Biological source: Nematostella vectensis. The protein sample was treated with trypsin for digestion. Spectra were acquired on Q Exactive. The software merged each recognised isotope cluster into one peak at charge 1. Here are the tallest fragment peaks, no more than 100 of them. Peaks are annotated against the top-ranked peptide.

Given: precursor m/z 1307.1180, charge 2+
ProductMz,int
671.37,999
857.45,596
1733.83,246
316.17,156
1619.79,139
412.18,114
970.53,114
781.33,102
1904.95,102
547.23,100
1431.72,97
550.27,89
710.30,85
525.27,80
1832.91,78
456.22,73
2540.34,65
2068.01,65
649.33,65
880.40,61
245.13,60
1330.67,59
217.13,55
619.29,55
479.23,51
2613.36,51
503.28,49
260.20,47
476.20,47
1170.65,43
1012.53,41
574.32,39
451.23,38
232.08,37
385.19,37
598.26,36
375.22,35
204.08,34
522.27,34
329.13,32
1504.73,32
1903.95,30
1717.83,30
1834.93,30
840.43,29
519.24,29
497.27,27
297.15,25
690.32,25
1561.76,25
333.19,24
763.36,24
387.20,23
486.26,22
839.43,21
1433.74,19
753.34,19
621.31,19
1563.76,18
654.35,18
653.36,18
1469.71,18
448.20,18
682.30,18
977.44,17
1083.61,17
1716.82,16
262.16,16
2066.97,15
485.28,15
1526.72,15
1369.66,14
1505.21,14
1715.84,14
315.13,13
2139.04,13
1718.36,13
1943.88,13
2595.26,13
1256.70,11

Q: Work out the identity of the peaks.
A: a2 = 204.08, internal PF-CO = 217.13, b2 = 232.08, internal PF = 245.13, y2 = 260.20, internal PAQ = 297.15, internal AQD = 315.13, internal APF = 316.17, b3 = 329.13, y3 = 375.22, internal APFA = 387.20, internal PAQD = 412.18, a4 = 448.20, b4 = 476.20, internal PFAY = 479.23, y4-H2O = 485.28, y4-NH3 = 486.26, y4 = 503.28, a5 = 519.24, internal PAQDI = 525.27, b5 = 547.23, internal PFAYA = 550.27, y5 = 574.32, internal PFAYAV = 649.33, y6-H2O = 653.36, y6-NH3 = 654.35, y6 = 671.37, a6 = 682.30, b6 = 710.30, a7 = 753.34, b7 = 781.33, y7-H2O = 839.43, y7-NH3 = 840.43, y7 = 857.45, b8 = 880.40, y8 = 970.53, y9 = 1083.61, y10 = 1170.65, y11 = 1330.67, y12 = 1431.72, y14 = 1619.79, y15-H2O = 1715.84, y15-NH3 = 1716.82, y15-NH3+i = 1717.83, y15 = 1733.83, y16 = 1832.91, y17 = 1903.95

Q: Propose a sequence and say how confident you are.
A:
1. C(+57.02)APFAYAVNGMTC(+57.02)SLIWPAQDIK - very high, 99%

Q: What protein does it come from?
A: CS domain-containing protein (NEMVEDRAFT_v1g245344, A7SHP9), residues 393 to 415.

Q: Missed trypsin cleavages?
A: None.

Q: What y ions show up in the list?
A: y2, y3, y4, y5, y6, y7, y8, y9, y10, y11, y12, y14, y15, y16 and y17.